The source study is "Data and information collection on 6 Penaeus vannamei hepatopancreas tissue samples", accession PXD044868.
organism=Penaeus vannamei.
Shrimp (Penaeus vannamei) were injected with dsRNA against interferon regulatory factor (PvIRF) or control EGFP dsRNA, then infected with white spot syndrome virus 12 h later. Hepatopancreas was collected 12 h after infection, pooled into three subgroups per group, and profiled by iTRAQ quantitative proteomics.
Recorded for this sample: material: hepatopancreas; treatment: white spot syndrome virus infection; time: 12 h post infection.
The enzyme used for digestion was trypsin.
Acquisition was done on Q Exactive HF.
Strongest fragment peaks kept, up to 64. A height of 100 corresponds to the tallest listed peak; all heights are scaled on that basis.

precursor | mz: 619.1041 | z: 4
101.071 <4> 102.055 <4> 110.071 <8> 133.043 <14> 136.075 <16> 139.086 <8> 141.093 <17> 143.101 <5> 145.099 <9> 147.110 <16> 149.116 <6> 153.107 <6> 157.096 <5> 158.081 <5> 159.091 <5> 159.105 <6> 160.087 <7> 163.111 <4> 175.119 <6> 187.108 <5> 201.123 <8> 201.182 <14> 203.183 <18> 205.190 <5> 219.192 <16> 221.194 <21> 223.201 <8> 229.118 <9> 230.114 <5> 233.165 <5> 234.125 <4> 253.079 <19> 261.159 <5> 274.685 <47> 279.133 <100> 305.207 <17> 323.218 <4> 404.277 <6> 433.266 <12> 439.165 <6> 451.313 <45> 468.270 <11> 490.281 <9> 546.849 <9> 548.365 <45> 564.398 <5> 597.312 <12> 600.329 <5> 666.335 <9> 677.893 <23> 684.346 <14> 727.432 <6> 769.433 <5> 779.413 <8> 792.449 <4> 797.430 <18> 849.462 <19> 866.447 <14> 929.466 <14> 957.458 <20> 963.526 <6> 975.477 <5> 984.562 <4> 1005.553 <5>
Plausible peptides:
1. (itraq8)-QGLGK(itraq8)FDVEDIDPK(itraq8), probability 0.99
Modifications: an iTRAQ 8-plex tag on the N-terminus, an iTRAQ 8-plex tag on K5 and an iTRAQ 8-plex tag on K14
Molecular formula: C90[13C]21H181N26[15N]3O33
Monoisotopic mass: 2472.3992 Da
Share of listed intensity explained: 31%
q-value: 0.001
Peaks accounted for:
101.071 <4>[imm. Q] 102.055 <4>[imm. E] 110.071 <8>[unassigned] 133.043 <14>[unassigned] 136.075 <16>[unassigned] 139.086 <8>[unassigned] 141.093 <17>[unassigned] 143.101 <5>[unassigned] 145.099 <9>[unassigned] 147.110 <16>[unassigned] 149.116 <6>[unassigned] 153.107 <6>[unassigned] 157.096 <5>[unassigned] 158.081 <5>[unassigned] 159.091 <5>[unassigned] 159.105 <6>[unassigned] 160.087 <7>[unassigned] 163.111 <4>[unassigned] 175.119 <6>[unassigned] 187.108 <5>[unassigned] 201.123 <8>[unassigned] 201.182 <14>[unassigned] 203.183 <18>[unassigned] 205.190 <5>[unassigned] 219.192 <16>[unassigned] 221.194 <21>[unassigned] 223.201 <8>[unassigned] 229.118 <9>[unassigned] 230.114 <5>[unassigned] 233.165 <5>[unassigned] 234.125 <4>[unassigned] 253.079 <19>[unassigned] 261.159 <5>[unassigned] 274.685 <47>[y2++] 279.133 <100>[unassigned] 305.207 <17>[tag ion] 323.218 <4>[unassigned] 404.277 <6>[unassigned] 433.266 <12>[b1] 439.165 <6>[unassigned] 451.313 <45>[y1] 468.270 <11>[unassigned] 490.281 <9>[b2] 546.849 <9>[b5++] 548.365 <45>[y2] 564.398 <5>[unassigned] 597.312 <12>[unassigned] 600.329 <5>[unassigned] 666.335 <9>[unassigned] 677.893 <23>[b7++] 684.346 <14>[unassigned] 727.432 <6>[b8++] 769.433 <5>[unassigned] 779.413 <8>[unassigned] 792.449 <4>[unassigned] 797.430 <18>[unassigned] 849.462 <19>[b10++] 866.447 <14>[unassigned] 929.466 <14>[unassigned] 957.458 <20>[unassigned] 963.526 <6>[b12++] 975.477 <5>[unassigned] 984.562 <4>[unassigned] 1005.553 <5>[unassigned]